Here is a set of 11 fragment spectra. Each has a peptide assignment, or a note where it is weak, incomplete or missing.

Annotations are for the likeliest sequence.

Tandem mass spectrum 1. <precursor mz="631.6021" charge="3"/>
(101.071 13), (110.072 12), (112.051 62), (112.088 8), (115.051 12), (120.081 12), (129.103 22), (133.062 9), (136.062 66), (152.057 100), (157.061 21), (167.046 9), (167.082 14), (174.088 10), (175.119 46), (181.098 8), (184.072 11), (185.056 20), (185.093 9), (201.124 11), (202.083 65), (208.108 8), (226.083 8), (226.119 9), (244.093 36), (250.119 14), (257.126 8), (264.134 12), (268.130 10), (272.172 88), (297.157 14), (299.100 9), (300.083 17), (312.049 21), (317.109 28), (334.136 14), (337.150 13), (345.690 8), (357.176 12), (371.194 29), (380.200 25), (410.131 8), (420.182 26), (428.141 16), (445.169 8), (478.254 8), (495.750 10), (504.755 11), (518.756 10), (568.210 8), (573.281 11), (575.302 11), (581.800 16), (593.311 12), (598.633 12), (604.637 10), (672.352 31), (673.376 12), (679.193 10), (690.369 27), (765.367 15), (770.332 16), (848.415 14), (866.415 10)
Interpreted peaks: Q immonium = 101.071; H immonium = 110.072; R-NH3 immonium = 112.088; a2 = 174.088; y1 = 175.119; b2-H2O = 184.072; b2-NH3 = 185.056; b2 = 202.083; y2 = 272.172; y5^2+ = 297.157; b3-H2O = 299.100; b3-NH3 = 300.083; b3 = 317.109; y6^2+ = 345.690; int(DQL) = 357.176; y7-H3PO4^2+ = 380.200; y7-H2O^2+ = 420.182; b4-NH3 = 428.141; b4 = 445.169; y4-H2O = 478.254; y5-H2O = 575.302; y5 = 593.311; y6-H2O = 672.352; y6 = 690.369
Candidates, best first:
  SNDQLLS(+79.97)PTS(+79.97)PPHSPR, uncertain
  SNDQLLSPTS(+79.97)PPHS(+79.97)PR, outside chance
  SNDQLLSPT(+79.97)S(+79.97)PPHSPR, outside chance
  SNDQLLS(+79.97)PTSPPHS(+79.97)PR, outside chance
Same sequence; the site is what is uncertain.
Measured neutral mass: 1891.784 Da

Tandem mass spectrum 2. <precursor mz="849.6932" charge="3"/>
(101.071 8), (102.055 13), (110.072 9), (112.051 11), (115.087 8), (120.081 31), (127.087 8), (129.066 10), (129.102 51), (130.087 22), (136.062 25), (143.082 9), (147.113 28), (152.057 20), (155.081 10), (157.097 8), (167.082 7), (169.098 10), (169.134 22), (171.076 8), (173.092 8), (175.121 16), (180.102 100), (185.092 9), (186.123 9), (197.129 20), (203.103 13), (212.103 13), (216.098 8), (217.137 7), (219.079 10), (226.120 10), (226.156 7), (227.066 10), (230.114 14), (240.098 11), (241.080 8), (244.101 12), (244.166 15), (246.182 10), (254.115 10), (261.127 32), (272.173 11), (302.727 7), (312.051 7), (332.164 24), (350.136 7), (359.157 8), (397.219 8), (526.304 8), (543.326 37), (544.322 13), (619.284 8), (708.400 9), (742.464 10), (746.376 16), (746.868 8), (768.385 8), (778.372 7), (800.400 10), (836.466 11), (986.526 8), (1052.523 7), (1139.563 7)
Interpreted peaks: Q immonium = 101.071; E immonium = 102.055; y1-H2O = 129.102; y1-NH3 = 130.087; y1 = 147.113; b2-CH4SO = 197.129; b2 = 261.127; b3 = 332.164; y5-NH3 = 526.304; y5 = 543.326; y7 = 742.464; y9 = 986.526
Candidates, best first:
  LM(+15.99)AATQEES(+79.97)DEEMEDAKPNGKK, uncertain
  LM(+15.99)AAT(+79.97)QEESDEEMEDAKPNGKK, outside chance
Same sequence; the site is what is uncertain.
Measured neutral mass: 2546.058 Da

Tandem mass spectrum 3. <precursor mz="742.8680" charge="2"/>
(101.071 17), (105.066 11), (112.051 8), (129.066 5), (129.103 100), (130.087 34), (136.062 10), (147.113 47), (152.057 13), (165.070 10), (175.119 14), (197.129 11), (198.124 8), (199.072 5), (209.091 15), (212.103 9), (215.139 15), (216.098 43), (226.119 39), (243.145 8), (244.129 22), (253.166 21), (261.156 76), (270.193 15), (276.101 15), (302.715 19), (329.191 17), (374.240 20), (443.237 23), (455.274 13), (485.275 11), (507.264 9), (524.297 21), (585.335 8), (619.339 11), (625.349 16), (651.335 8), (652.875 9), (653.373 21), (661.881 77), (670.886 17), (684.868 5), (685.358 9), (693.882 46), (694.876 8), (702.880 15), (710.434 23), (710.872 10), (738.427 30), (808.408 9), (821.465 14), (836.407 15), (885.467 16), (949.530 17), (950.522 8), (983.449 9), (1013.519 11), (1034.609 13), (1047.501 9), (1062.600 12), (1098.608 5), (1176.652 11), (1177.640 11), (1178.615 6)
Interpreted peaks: Q immonium = 101.071; y1-H2O = 129.103; y1-NH3 = 130.087; y1 = 147.113; y2-H2O = 243.145; y2-NH3 = 244.129; b2-NH3 = 253.166; y2 = 261.156; b2 = 270.193; y3 = 374.240; b8-H3PO4^2+ = 443.237; b4 = 455.274; y4-NH3 = 485.275; b9-H3PO4^2+ = 507.264; b5-H3PO4 = 524.297; y5-CH4SO = 585.335; b6-H3PO4 = 625.349; prec-H3PO4^2+ = 693.882; prec-CH4SO^2+ = 710.872; b7-H3PO4 = 738.427; a7 = 808.408; b7 = 836.407; b8-H3PO4 = 885.467; b8 = 983.449; b9-H3PO4 = 1013.519; b9-CH4SO = 1047.501
Candidates, best first:
  IRANS(+79.97)TIM(+15.99)QLNK, probable
  IRANST(+79.97)IM(+15.99)QLNK, outside chance
Same sequence; the site is what is uncertain.
Bond coverage: 7 of 11; Measured neutral mass: 1483.721 Da

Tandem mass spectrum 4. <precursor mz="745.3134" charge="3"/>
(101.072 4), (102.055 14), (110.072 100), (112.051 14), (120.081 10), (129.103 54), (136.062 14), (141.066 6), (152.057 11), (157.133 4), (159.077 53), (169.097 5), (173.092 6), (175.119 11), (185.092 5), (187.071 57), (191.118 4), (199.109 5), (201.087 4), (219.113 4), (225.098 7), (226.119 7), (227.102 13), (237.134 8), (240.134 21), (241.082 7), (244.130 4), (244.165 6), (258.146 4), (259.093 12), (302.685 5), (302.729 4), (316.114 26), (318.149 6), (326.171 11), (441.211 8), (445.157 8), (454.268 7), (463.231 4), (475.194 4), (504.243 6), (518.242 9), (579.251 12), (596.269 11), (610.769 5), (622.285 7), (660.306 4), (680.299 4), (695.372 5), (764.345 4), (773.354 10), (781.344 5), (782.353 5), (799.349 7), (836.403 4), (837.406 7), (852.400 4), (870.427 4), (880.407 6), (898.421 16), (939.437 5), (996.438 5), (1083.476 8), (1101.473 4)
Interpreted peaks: E immonium = 102.055; H immonium = 110.072; a2 = 159.077; int(AT) = 173.092; b2 = 187.071; int(PE-CO) = 199.109; int(AE) = 201.087; int(HS) = 225.098; int(PE) = 227.102; int(VH) = 237.134; int(EK-H2O) = 240.134; int(EE-H2O) = 241.082; int(EK) = 258.146; int(EE) = 259.093; b3 = 316.114; int(PEV) = 326.171; y4 = 441.211; b4 = 445.157; int(KPEV) = 454.268; int(PEVH) = 463.231; b9^2+ = 518.242; b7-H2O = 781.344; y16-H3PO4^2+ = 782.353; b7 = 799.349; a8 = 870.427; b8-H2O = 880.407; b8 = 898.421; y12-H3PO4 = 1101.473
Candidates, best first:
  DAEEKPEVHSGS(+79.97)ATTSSHGEV, outside chance
  DAEEKPEVHS(+79.97)GSATTSSHGEV, outside chance
  DAEEKPEVHSGSATTS(+79.97)SHGEV, outside chance
  DAEEKPEVHSGSAT(+79.97)TSSHGEV, outside chance
Same sequence; the site is what is uncertain.
Measured neutral mass: 2232.918 Da

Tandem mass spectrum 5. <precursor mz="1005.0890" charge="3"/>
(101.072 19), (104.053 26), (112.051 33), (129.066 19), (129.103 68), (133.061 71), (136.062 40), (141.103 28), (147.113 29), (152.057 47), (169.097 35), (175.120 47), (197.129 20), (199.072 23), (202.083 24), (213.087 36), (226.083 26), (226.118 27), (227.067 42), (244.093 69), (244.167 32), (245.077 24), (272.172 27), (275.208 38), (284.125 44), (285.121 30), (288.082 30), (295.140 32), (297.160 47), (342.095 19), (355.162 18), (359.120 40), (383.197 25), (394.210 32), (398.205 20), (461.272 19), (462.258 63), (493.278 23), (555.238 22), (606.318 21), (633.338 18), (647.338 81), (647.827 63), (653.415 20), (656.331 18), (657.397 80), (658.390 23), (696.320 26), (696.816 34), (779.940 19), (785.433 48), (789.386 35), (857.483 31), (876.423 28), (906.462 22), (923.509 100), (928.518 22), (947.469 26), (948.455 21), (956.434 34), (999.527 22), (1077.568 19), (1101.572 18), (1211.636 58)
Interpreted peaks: Q immonium = 101.072; M immonium = 104.053; y1-H2O = 129.103; y1 = 147.113; b2-H2O = 226.083; b2-NH3 = 227.067; b2 = 244.093; y2 = 275.208; int(PDA) = 284.125; b3-NH3 = 342.095; int(PDAA) = 355.162; b3 = 359.120; y4 = 461.272; int(PDAAAE) = 555.238; y12^2+ = 606.318; y6 = 657.397; y9 = 928.518; y12 = 1211.636
Candidates, best first:
  DQDES(+79.97)PATESTEDVSMPDAAAEPVADKK, uncertain
  DQDESPATESTEDVS(+79.97)MPDAAAEPVADKK, outside chance
  DQDESPAT(+79.97)ESTEDVSMPDAAAEPVADKK, outside chance
  DQDESPATES(+79.97)TEDVSMPDAAAEPVADKK, outside chance
Same sequence; the site is what is uncertain.
Measured neutral mass: 3012.245 Da

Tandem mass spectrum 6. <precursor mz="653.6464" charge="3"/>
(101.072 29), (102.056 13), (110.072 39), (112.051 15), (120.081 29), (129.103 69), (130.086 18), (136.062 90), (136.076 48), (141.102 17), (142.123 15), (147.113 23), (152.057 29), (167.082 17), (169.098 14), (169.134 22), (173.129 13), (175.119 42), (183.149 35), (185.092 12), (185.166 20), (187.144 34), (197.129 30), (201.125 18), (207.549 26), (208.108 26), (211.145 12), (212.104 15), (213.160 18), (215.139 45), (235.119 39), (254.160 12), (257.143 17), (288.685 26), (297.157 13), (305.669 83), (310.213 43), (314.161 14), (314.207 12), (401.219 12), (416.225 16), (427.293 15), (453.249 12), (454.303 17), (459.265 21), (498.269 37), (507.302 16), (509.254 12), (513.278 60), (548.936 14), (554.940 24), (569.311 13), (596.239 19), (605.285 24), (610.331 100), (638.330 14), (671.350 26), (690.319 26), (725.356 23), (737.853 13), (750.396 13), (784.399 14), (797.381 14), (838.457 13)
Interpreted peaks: y1-H2O = 129.103; y1-NH3 = 130.086; y1 = 147.113; a2 = 187.144; b2-H2O = 197.129; y2-NH3 = 201.125; b2 = 215.139; b3-H2O = 310.213; y4-H3PO4 = 401.219; b4 = 427.293; y5-H3PO4 = 498.269; y6-H3PO4 = 569.311; y5 = 596.239
Candidates, best first:
  LTLVVTNSPLS(+79.97)SAPNS(+79.97)AK, uncertain
  LTLVVTNS(+79.97)PLSSAPNS(+79.97)AK, outside chance
  LTLVVTNSPLSS(+79.97)APNS(+79.97)AK, outside chance
Same sequence; the site is what is uncertain.
Measured neutral mass: 1957.917 Da

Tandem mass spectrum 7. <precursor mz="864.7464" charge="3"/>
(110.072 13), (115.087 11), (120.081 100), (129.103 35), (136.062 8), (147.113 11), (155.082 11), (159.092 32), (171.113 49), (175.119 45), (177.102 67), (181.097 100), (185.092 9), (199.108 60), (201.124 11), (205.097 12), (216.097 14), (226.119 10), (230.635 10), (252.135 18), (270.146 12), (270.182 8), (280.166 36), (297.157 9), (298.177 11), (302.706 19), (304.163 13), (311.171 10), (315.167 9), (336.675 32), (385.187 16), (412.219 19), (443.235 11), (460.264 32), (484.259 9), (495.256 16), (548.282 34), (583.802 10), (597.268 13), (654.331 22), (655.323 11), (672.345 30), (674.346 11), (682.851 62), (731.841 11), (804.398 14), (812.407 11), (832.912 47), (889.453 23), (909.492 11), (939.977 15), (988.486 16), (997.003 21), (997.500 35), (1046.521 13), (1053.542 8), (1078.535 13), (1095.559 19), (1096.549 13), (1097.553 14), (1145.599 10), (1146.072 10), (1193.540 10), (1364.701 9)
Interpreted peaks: F immonium = 120.081; W immonium = 159.092; int(LG) = 171.113; y1 = 175.119; a2 = 177.102; int(PT-H2O) = 181.097; int(PS) = 185.092; int(PT) = 199.108; int(TV) = 201.124; b2 = 205.097; int(NT) = 216.097; y3^2+ = 230.635; int(PTA-H2O) = 252.135; int(PTA) = 270.146; int(PTV-H2O) = 280.166; int(TVN-H2O) = 297.157; int(PTV) = 298.177; y2 = 304.163; int(TVN) = 315.167; y5^2+ = 336.675; b4-H2O = 385.187; int(PTVN) = 412.219; y3-NH3 = 443.235; y3 = 460.264; b5-H2O = 484.259; y10-H3PO4^2+ = 548.282; y11-H3PO4^2+ = 583.802; y10^2+ = 597.268; y5-H2O = 654.331; y5-NH3 = 655.323; y5 = 672.345; y13-H3PO4^2+ = 682.851; y13^2+ = 731.841; y15-H3PO4^2+ = 804.398; y7-H3PO4 = 812.407; y16-H3PO4^2+ = 832.912; y17-H3PO4^2+ = 889.453; y18-H3PO4^2+ = 939.977; y19-H3PO4^2+ = 997.003; y19-H3PO4^2+ isotope = 997.500; y20-H3PO4^2+ = 1046.521; y10-H3PO4 = 1095.559; y22-H3PO4^2+ = 1145.599; y10 = 1193.540; y13-H3PO4 = 1364.701
Candidates, best first:
  GFPTVNTLGGWPTAPSVGT(+79.97)PDRER, favoured
  GFPTVNTLGGWPTAPS(+79.97)VGTPDRER, outside chance
Same sequence; the site is what is uncertain.
Measured neutral mass: 2591.217 Da

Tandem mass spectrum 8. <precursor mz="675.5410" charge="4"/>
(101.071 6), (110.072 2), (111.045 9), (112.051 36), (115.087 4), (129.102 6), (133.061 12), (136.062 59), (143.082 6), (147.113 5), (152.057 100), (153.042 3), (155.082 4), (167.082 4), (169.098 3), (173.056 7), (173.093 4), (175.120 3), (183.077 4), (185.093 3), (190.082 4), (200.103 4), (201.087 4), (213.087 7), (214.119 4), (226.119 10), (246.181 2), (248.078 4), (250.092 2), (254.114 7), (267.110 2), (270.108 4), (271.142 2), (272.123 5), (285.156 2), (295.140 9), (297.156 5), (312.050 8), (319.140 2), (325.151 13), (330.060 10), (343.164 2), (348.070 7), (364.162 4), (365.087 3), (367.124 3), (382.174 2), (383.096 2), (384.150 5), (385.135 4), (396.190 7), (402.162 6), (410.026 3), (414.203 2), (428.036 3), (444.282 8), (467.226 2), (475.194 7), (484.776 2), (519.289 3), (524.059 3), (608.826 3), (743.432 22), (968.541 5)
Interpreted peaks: Q immonium = 101.071; H immonium = 110.072; y1 = 133.061; y2-NH3 = 173.056; a2 = 173.093; b2-H2O = 183.077; y2 = 190.082; b2 = 201.087; b3-H2O = 254.114; b3 = 272.123; b4-H2O = 325.151; b4 = 343.164; y4-H2O = 384.150; y4-NH3 = 385.135; b5-H2O = 396.190; y4 = 402.162; b5 = 414.203; b6-H2O = 467.226
Candidates, best first:
  EAAAAAQAGTPTTSHSHQEINGS(+79.97)PDGN, uncertain
  EAAAAAQAGT(+79.97)PTTSHSHQEINGSPDGN, outside chance
  EAAAAAQAGTPTTSHS(+79.97)HQEINGSPDGN, outside chance
  EAAAAAQAGTPTTS(+79.97)HSHQEINGSPDGN, outside chance
Same sequence; the site is what is uncertain.
Measured neutral mass: 2698.135 Da

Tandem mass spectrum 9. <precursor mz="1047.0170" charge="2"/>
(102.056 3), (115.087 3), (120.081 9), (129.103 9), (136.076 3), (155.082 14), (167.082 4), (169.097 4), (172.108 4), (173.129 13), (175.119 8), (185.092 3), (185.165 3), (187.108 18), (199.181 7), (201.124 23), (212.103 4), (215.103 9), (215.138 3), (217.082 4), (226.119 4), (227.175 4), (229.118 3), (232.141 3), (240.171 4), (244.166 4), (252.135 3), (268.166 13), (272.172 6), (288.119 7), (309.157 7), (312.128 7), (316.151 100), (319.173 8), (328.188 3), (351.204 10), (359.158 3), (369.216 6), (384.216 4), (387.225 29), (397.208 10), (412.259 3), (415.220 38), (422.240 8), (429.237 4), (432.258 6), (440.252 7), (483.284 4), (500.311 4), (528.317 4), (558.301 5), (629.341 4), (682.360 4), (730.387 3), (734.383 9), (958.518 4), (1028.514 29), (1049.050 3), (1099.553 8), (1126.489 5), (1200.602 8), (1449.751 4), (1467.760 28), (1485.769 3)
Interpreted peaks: int(PG) = 155.082; int(AP) = 169.097; a2 = 173.129; y1 = 175.119; int(DV-CO) = 187.108; b2 = 201.124; int(PN) = 212.103; int(DV) = 215.103; int(LT) = 215.138; int(LD) = 229.118; y2 = 232.141; int(IPG) = 268.166; b3 = 316.151; y3 = 319.173; int(LDV) = 328.188; int(PGLT) = 369.216; a4 = 387.225; b4-H2O = 397.208; b4 = 415.220; y4 = 432.258; int(PGLTA) = 440.252; y6-H3PO4 = 558.301; y7-H3PO4 = 629.341; y8-H3PO4 = 730.387; y16-H3PO4^2+ = 734.383; y11-H3PO4 = 1028.514; y12-H3PO4 = 1099.553; y11 = 1126.489; y13-H3PO4 = 1200.602; y16-H3PO4 = 1467.760
Candidates, best first:
  SLDVIPGLTAPNSTAGS(+79.97)ISGR, secure
Bond coverage: 8 of 20; Measured neutral mass: 2092.019 Da

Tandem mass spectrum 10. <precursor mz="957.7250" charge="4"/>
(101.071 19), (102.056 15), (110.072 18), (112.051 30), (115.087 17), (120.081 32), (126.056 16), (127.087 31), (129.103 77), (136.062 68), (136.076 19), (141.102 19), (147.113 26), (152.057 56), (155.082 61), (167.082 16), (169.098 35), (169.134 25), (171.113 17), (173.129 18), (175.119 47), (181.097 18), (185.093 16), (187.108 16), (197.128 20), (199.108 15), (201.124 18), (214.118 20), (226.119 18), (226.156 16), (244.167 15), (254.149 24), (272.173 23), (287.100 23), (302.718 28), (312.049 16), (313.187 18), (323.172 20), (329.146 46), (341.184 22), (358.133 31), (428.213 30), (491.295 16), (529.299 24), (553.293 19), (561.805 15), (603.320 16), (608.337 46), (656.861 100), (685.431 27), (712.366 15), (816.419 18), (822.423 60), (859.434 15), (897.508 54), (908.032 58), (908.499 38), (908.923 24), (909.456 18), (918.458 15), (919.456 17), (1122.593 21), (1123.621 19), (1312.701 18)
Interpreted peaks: no ion series assigned
Candidates, best first: unassigned
Measured neutral mass: 3826.871 Da

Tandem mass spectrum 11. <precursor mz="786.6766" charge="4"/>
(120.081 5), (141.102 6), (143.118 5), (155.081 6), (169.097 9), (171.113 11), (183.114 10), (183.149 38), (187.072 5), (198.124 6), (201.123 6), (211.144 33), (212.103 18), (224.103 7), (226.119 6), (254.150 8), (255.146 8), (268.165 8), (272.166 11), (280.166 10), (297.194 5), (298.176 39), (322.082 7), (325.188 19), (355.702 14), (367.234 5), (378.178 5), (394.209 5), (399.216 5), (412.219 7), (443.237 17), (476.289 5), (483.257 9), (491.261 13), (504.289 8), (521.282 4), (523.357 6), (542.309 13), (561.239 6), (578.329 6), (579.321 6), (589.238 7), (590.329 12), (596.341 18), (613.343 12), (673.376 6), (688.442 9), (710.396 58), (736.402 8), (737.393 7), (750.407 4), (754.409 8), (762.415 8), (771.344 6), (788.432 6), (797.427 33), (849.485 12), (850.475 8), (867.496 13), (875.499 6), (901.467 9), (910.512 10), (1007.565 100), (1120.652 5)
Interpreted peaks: int(PA-CO) = 141.102; a2 = 143.118; int(PG) = 155.081; int(PA) = 169.097; b2 = 171.113; int(IS-H2O) = 183.114; int(LP-CO) = 183.149; int(IS) = 201.123; int(LP) = 211.144; int(PN) = 212.103; b3-H2O = 254.150; y2-NH3 = 255.146; int(PGI) = 268.165; int(PLS-H2O) = 280.166; int(PLS) = 298.176; int(S(+79.97)PG) = 322.082; int(PNI) = 325.188; y7^2+ = 355.702; int(PGIV) = 367.234; y8^2+ = 399.216; int(PNIS) = 412.219; y4 = 443.237; b5 = 483.257; y10^2+ = 504.289; y5 = 542.309; b6-H2O = 578.329; b6 = 596.341; y6 = 613.343; y7 = 710.396; b8-H2O = 736.402; b8 = 754.409; y8 = 797.427; b9-H2O = 849.485; b9-NH3 = 850.475; b9 = 867.496; y9 = 910.512; y10 = 1007.565; y11 = 1120.652
Candidates, best first:
  VATPNISALPLS(+79.97)PGSPGIVTAIPLSPAVGNPR, uncertain
  VATPNISALPLSPGS(+79.97)PGIVTAIPLSPAVGNPR, outside chance
Same sequence; the site is what is uncertain.
Measured neutral mass: 3142.677 Da

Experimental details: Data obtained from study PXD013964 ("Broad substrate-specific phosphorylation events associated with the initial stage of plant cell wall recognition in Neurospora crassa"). Organism of origin: Neurospora crassa. Digested with trypsin. Data were collected on Q Exactive.